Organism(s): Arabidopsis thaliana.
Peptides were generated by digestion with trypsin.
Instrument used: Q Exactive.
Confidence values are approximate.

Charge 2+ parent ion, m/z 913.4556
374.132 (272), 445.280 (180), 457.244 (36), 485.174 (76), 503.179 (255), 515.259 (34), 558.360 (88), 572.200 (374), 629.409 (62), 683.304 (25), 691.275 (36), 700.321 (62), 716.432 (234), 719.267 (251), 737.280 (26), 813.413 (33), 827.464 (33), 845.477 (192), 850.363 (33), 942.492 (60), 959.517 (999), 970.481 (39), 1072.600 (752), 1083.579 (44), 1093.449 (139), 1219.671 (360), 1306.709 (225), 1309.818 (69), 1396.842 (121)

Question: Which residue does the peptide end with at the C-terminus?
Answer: Lysine (K).

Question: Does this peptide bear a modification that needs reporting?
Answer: Negative.

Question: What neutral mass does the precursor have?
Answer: Computed: 1824.897 Da. Method: (m/z − 1.00728) × 2.

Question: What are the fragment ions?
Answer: y4 (445.280), y5 (558.360), y6 (629.409), y7 (716.432), y8 (845.477), y9 (959.517), y10 (1072.600), y11 (1219.671), y12 (1306.709), y8-H2O (827.464), y9-NH3 (942.492), b3-NH3 (374.132), b4-NH3 (503.179), b6-NH3 (737.280), b7-NH3 (850.363), b9-NH3 (1093.449)

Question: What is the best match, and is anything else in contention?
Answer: QFDESFINESAINAIK (prob. 99%)

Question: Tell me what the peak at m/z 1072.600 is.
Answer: That's y10 at m/z 1072.600, in other words the last 10 residues (INESAINAIK), charge 1+.

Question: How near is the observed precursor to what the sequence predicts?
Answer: Calculation gives m/z 913.4520, hence an error of +4.0 ppm.

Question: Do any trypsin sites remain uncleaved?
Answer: Zero.

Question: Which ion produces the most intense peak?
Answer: The ion y9 accounts for m/z 959.517: the last 9 residues (NESAINAIK), charge 1+.